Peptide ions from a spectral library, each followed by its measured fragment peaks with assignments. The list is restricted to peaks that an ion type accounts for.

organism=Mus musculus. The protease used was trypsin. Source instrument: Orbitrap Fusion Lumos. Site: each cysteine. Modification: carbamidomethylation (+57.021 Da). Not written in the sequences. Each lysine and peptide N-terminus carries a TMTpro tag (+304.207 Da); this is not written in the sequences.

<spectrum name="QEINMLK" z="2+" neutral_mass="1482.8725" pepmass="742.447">
<ms2>
<pt mz="305.216" relInt="0.964" ann="cleaved tag"/>
<pt mz="433.275" relInt="0.466" ann="b1"/>
<pt mz="451.324" relInt="1.000" ann="y1"/>
<pt mz="562.320" relInt="0.367" ann="b2"/>
<pt mz="564.404" relInt="0.441" ann="y2"/>
<pt mz="675.406" relInt="0.348" ann="b3"/>
<pt mz="789.451" relInt="0.391" ann="b4"/>
<pt mz="920.487" relInt="0.542" ann="b5"/>
</ms2>
</spectrum>
Assignment confidence: 0.99